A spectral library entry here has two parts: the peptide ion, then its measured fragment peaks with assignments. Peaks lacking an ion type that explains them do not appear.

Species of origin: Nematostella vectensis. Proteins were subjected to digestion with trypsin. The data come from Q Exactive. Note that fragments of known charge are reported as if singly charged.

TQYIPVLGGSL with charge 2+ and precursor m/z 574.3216
86.097 ... 100 immonium L/I | 230.114 ... 80 b2 | 393.177 ... 69 b3 | 315.166 ... 33 y4-H2O | 219.134 ... 30 y2 | 132.102 ... 29 y1
642.379 ... 25 y7 | 197.129 ... 24 PV internal | 201.123 ... 23 y2-H2O | 702.381 ... 21 b6 | 310.212 ... 16 IPV internal | 136.076 ... 13 immonium Y
169.134 ... 13 PV-CO internal | 506.260 ... 12 b4 | 624.369 ... 11 y7-H2O | 202.082 ... 10 GGS internal | 145.060 ... 9 GS internal | 446.260 ... 9 y5
258.145 ... 8 y3-H2O | 428.251 ... 8 y5-H2O | 84.045 ... 7 immonium Q-NH3 | 212.102 ... 6 b2-H2O | 228.134 ... 6 LGG internal | 511.287 ... 5 PVLGGS internal
478.266 ... 5 a4 | 367.234 ... 3 PVLG internal | 333.175 ... 3 y4 | 101.071 ... 3 immonium Q | 171.113 ... 2 LG internal | 117.066 ... 2 GS-CO internal
603.314 ... 2 b5 | 473.275 ... 2 YIPV internal | 375.165 ... 2 b3-H2O | 405.213 ... 2 QYI internal | 202.119 ... 2 a2 | 143.118 ... 1 LG-CO internal
Certainty: high

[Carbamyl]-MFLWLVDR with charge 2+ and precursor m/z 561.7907
688.377 ... 100 y5 | 175.054 ... 91 b1 | 86.097 ... 55 immonium L/I | 322.122 ... 54 b2 | 120.081 ... 45 immonium F | 147.059 ... 26 a1
801.458 ... 23 y6 | 502.295 ... 19 y4 | 175.119 ... 15 y1 | 435.209 ... 12 b3 | 389.216 ... 12 y3 | 104.053 ... 10 immonium M
Certainty: fairly high

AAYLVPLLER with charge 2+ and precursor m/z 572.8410
627.382 ... 100 y5 | 86.097 ... 91 immonium L/I | 136.076 ... 67 immonium Y | 306.145 ... 44 b3 | 726.452 ... 31 y6 | 175.119 ... 22 y1
839.534 ... 18 y7 | 277.154 ... 17 YL internal | 419.228 ... 16 b4 | 213.159 ... 9 LV internal | 249.159 ... 9 YL-CO internal | 185.165 ... 8 LV-CO internal
199.180 ... 8 LL-CO internal | 391.234 ... 8 a4 | 84.045 ... 8 immonium E-H2O | 227.175 ... 7 LL internal | 304.161 ... 7 y2 | 115.087 ... 6 a2
143.081 ... 6 b2 | 102.055 ... 5 immonium E | 530.332 ... 4 y4 | 211.144 ... 4 PL internal | 348.191 ... 4 AYL internal | 1002.590 ... 4 y8
207.112 ... 4 AY-CO internal | 473.273 ... 4 YLVP internal | 447.258 ... 3 AYLV internal | 235.108 ... 2 AY internal | 518.299 ... 2 b5 | 157.110 ... 1 y1-H2O
417.247 ... 1 y3 | 183.149 ... 1 PL-CO internal | 112.087 ... 1 immonium R-NH3
Certainty: high

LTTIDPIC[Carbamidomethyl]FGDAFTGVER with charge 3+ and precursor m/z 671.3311
708.365 ... 100 y6 | 561.303 ... 70 y5 | 951.439 ... 70 y9 | 1098.520 ... 64 y10 | 779.407 ... 63 y7 | 460.253 ... 53 y4
175.119 ... 47 y1 | 894.425 ... 35 y8 | 298.177 ... 23 b3-H2O | 215.139 ... 21 b2 | 544.298 ... 19 b5 | 183.149 ... 15 PI-CO internal
330.166 ... 15 TID internal | 187.144 ... 15 a2 | 280.112 ... 13 C[Carbamidomethyl]F-CO internal | 641.347 ... 12 b6 | 308.104 ... 12 C[Carbamidomethyl]F internal | 211.145 ... 11 PI internal
754.428 ... 11 b7 | 320.124 ... 10 FGD internal | 371.175 ... 10 PIC[Carbamidomethyl] internal | 326.171 ... 8 IDP internal
Certainty: high

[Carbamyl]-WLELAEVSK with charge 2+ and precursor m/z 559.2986
86.097 ... 100 immonium L/I | 102.055 ... 26 immonium E | 230.092 ... 22 b1 | 775.418 ... 18 y7 | 159.091 ... 18 immonium W | 888.504 ... 13 y8
129.102 ... 13 y1-H2O | 84.045 ... 13 immonium E-H2O | 147.113 ... 11 y1 | 533.291 ... 8 y5 | 234.145 ... 7 y2 | 646.374 ... 7 y6
202.097 ... 7 a1 | 84.081 ... 6 immonium K-NH3 | 333.212 ... 6 y3 | 316.151 ... 5 EVS internal | 343.175 ... 4 b2 | 130.086 ... 4 y1-NH3
413.241 ... 3 LAEV internal | 462.255 ... 2 y4 | 472.218 ... 2 b3 | 443.215 ... 1 ELAE internal
Certainty: fairly high

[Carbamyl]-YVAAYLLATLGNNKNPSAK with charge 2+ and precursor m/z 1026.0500
448.219 ... 100 b4 | 2051.092 ... 100 precursor | 611.282 ... 75 b5 | 377.182 ... 63 b3 | 1214.650 ... 51 y12 | 724.366 ... 51 b6
1327.732 ... 47 y13 | 929.478 ... 39 y9 | 1143.611 ... 38 y11 | 306.145 ... 34 b2 | 402.235 ... 31 y4 | 1440.815 ... 30 y14
1603.876 ... 25 y15 | 837.452 ... 23 b7 | 1042.563 ... 20 y10 | 516.279 ... 14 y5 | 207.076 ... 14 b1 | 1017.541 ... 10 precursor-NH3++
908.492 ... 9 b8 | 1649.858 ... 9 b15 | 873.475 ... 8 y17++ | 1674.915 ... 8 y16 | 1845.026 ... 6 y18 | 179.081 ... 6 a1
1197.621 ... 6 y12-NH3 | 872.457 ... 6 y8 | 1745.955 ... 6 y17 | 991.525 ... 5 b9-H2O | 758.413 ... 5 y7 | 1104.608 ... 5 b10-H2O
912.449 ... 4 y9-NH3 | 218.150 ... 4 y2 | 644.373 ... 4 y6 | 419.227 ... 3 AAYL internal | 1017.051 ... 3 precursor-H2O++ | 1126.577 ... 3 y11-NH3
200.139 ... 3 y2-H2O | 147.113 ... 3 y1 | 1196.635 ... 3 y12-H2O | 384.223 ... 3 y4-H2O | 1009.532 ... 2 b9 | 461.275 ... 2 AYLL internal
348.191 ... 2 AYL internal | 227.175 ... 2 LL internal | 405.213 ... 2 VAAY internal | 1125.605 ... 2 y11-H2O | 305.181 ... 2 y3 | 242.150 ... 2 VAA internal
278.150 ... 1 a2 | 911.468 ... 1 y9-H2O | 583.289 ... 1 a5 | 277.154 ... 1 YL internal | 607.830 ... 1 y12++ | 199.180 ... 1 LL-CO internal
499.256 ... 1 y5-NH3 | 1586.846 ... 1 y15-NH3
Certainty: fairly high